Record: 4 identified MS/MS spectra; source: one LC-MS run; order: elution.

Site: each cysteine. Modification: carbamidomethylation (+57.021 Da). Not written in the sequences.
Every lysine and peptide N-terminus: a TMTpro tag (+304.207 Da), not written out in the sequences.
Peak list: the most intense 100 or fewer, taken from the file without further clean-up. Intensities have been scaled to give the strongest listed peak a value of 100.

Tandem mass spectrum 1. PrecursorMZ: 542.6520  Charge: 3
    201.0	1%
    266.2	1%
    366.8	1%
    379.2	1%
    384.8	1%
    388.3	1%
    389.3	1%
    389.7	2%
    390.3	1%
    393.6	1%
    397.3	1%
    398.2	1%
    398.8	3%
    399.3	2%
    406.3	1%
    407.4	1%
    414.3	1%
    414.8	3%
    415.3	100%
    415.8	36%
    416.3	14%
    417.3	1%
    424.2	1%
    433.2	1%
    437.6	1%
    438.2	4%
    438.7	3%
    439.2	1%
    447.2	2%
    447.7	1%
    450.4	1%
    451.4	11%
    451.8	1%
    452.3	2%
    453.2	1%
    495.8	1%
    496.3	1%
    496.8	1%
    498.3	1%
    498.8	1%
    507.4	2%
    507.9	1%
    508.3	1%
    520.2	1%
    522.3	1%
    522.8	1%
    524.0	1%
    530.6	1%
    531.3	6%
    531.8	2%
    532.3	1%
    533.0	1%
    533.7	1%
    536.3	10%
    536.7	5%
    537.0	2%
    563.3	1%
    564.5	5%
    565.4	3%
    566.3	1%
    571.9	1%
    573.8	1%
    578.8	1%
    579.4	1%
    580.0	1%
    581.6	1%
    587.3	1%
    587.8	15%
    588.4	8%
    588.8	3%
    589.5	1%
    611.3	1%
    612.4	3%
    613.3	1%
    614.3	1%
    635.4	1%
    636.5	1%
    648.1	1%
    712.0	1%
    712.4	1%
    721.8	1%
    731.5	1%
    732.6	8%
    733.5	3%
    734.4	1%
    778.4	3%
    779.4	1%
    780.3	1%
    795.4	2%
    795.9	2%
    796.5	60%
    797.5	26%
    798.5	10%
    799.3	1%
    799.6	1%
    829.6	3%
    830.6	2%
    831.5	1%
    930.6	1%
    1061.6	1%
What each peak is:
m/z 415.3: y(5)++
m/z 796.5: b(4)
m/z 797.5: b(4) iso1
m/z 451.4: y(1)
m/z 536.3: prec-H2O+++
m/z 732.6: y(4)
m/z 531.3: b(7)++
m/z 564.5: y(2)
m/z 438.2: b(5)-H2O++
m/z 829.6: y(5)
m/z 398.8: b(4)++
m/z 778.4: b(4)-H2O
m/z 612.4: b(2)
m/z 733.5: y(4) iso1
m/z 507.4: y(7)++
m/z 389.7: b(4)-H2O++
m/z 830.6: y(5) iso1
m/z 779.4: b(4)-H2O iso1
m/z 613.3: b(2) iso1
Rank 1: FCPSPPALK as its M+1 isotope, probability 99%
Explained intensity: 64% | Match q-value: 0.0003

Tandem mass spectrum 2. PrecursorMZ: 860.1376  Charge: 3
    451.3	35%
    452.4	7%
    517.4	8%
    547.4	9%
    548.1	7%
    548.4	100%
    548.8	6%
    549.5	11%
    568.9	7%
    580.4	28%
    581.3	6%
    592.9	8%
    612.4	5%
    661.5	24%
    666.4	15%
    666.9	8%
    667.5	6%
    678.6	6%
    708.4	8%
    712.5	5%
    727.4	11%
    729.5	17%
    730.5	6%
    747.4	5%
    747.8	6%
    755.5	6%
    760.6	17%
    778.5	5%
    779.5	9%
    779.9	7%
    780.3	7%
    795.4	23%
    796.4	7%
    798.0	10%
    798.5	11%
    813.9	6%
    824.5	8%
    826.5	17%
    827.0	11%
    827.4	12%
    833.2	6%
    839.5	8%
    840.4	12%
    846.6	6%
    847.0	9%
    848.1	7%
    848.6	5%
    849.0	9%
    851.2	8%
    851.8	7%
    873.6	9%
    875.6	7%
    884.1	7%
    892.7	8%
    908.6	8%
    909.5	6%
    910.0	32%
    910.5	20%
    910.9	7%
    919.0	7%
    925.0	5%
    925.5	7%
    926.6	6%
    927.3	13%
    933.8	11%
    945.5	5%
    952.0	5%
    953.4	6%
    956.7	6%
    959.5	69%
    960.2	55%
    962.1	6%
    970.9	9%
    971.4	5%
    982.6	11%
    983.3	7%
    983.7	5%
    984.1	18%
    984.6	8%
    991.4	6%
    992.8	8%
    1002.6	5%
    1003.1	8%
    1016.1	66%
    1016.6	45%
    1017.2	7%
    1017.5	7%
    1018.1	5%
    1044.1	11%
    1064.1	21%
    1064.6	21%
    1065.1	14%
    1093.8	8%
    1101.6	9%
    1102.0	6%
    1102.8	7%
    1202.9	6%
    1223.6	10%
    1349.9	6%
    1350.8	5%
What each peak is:
m/z 451.3: y(1)
m/z 580.4: y(2)
m/z 795.4: y(4) or y(10)++
m/z 1064.1: b(16)++
m/z 729.5: b(4)
m/z 826.5: b(12)-H2O++
m/z 666.4: b(10)-H2O++
m/z 873.6: b(6)
m/z 1101.6: b(8)
m/z 592.9: b(9)-H2O++
m/z 708.4: y(3)
m/z 908.6: y(5)
m/z 517.4: b(2)
m/z 452.4: y(1) iso1
m/z 730.5: b(4) iso1
m/z 1349.9: b(10)
m/z 581.3: y(2) iso1
m/z 1202.9: b(9)
m/z 925.0: y(13)++
m/z 1350.8: b(10) iso1
Rank 1: VILVGSDITFCCISQEK as its M+1 isotope, probability 90%
Explained intensity: 20% | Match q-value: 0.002

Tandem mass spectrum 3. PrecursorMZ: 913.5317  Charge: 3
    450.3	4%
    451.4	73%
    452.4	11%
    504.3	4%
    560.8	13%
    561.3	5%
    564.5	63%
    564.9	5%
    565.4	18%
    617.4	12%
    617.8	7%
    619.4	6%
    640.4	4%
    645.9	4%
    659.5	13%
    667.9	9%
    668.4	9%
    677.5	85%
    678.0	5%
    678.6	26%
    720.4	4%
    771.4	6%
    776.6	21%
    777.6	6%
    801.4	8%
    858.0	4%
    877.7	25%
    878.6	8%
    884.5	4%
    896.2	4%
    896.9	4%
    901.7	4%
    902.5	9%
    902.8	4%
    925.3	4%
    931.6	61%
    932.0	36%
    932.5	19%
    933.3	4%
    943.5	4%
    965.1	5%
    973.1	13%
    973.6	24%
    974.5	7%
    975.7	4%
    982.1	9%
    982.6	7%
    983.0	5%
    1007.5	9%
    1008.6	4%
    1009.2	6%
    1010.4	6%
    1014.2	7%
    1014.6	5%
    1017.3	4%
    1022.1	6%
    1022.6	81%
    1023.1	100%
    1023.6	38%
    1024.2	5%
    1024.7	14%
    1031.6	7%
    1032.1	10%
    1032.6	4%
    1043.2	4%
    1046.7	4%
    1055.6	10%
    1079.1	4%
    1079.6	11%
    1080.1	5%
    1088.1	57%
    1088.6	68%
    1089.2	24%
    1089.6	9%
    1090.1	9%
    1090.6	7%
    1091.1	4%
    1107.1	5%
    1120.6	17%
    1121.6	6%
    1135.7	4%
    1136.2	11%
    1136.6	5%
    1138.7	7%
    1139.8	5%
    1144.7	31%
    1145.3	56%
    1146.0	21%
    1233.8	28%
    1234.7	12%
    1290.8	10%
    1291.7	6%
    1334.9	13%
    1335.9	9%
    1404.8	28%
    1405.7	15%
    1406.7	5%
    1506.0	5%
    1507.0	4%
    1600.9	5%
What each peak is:
m/z 677.5: y(3)
m/z 1022.6: b(17)-H2O++
m/z 451.4: y(1)
m/z 564.5: y(2)
m/z 931.6: b(15)++
m/z 1088.1: b(18)++
m/z 1144.7: b(19)++
m/z 1404.8: b(11)
m/z 1233.8: b(9)
m/z 877.7: y(5)
m/z 776.6: y(4)
m/z 1120.6: b(8)
m/z 1405.7: b(11) iso1
m/z 1334.9: y(9)
m/z 973.1: b(16)-H2O++
m/z 659.5: y(3)-H2O
m/z 617.4: b(9)++
m/z 1234.7: b(9) iso1
m/z 452.4: y(1) iso1
m/z 1290.8: b(10)
m/z 982.1: b(16)++
m/z 1335.9: y(9) iso1
m/z 902.5: y(14)++
m/z 1007.5: b(7)
m/z 878.6: y(5) iso1
m/z 1031.6: b(17)++
m/z 1138.7: y(7)
m/z 619.4: b(3)
m/z 1291.7: b(10) iso1
m/z 777.6: y(4) iso1
m/z 1121.6: b(8) iso1
m/z 1139.8: y(7) iso1
m/z 1506.0: y(11)
m/z 1600.9: b(13)
m/z 1135.7: b(19)-H2O++
m/z 1507.0: y(11) iso1
m/z 1008.6: b(7) iso1
m/z 645.9: b(10)++
m/z 1079.1: b(18)-H2O++
m/z 1017.3: y(16)++
Rank 1: SVQSDDALLGNPVNFTVILK, probability 99%
Explained intensity: 52% | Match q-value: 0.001

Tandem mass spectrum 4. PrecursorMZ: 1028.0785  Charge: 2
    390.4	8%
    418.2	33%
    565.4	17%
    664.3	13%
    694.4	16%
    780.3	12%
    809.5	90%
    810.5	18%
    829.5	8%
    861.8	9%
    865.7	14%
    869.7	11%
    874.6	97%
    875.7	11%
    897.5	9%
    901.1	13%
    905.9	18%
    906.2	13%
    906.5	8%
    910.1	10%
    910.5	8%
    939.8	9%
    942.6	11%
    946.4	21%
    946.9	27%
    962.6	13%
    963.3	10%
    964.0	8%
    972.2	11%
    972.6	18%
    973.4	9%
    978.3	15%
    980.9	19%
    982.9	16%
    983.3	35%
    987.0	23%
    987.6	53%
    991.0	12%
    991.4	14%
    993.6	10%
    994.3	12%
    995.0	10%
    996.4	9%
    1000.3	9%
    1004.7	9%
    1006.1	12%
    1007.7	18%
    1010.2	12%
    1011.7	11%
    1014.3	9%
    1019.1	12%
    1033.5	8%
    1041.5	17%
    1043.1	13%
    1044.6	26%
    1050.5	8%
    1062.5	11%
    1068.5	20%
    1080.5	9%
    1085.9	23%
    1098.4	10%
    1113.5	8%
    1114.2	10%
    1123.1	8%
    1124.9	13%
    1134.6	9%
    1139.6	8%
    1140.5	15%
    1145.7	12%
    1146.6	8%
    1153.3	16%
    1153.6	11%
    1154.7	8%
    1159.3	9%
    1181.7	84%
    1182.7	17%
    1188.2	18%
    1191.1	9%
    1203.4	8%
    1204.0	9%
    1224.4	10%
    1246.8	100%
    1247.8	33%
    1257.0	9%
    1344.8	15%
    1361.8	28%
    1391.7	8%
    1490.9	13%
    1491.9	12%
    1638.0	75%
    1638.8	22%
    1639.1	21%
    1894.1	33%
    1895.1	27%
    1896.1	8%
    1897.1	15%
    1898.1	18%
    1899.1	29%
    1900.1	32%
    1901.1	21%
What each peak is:
m/z 1246.8: y(12)
m/z 874.6: y(8)
m/z 809.5: b(4)
m/z 1181.7: b(8)
m/z 1638.0: y(15) or b(12)
m/z 987.6: y(9)
m/z 1247.8: y(12) iso1
m/z 418.2: y(4) or b(1)
m/z 1361.8: y(13)
m/z 1044.6: y(10)
m/z 1068.5: b(7)
m/z 810.5: b(4) iso1
m/z 1182.7: b(8) iso1
m/z 565.4: b(2)
m/z 694.4: b(3)
m/z 1344.8: y(13)-NH3
m/z 1490.9: y(14)
m/z 664.3: y(6)
m/z 1145.7: y(11)
m/z 1491.9: y(14) iso1
m/z 1019.1: prec-H2O++
m/z 875.7: y(8) iso1
m/z 1011.7: b(6)
m/z 993.6: b(6)-H2O
m/z 1146.6: y(11) iso1
m/z 910.5: b(5)
m/z 390.4: a(1)
m/z 1391.7: b(10)
m/z 1050.5: b(7)-H2O
Rank 1: IFEDTTGLPLFVGSVR, probability 99%
Explained intensity: 46% | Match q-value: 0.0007

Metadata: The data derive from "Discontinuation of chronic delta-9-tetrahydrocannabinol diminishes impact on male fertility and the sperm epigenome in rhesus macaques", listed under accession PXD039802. Origin (species): Macaca mulatta. Sample conditions: run type: fraction series; material: seminal fluid; mixed conditions: pre-THC, moderate THC, heavy THC and post-discontinuation samples plus pooled reference. Peptides were generated by digestion with trypsin. MS used: Orbitrap Fusion. Fragments were measured at unit resolution, so match them within 0.5 m/z.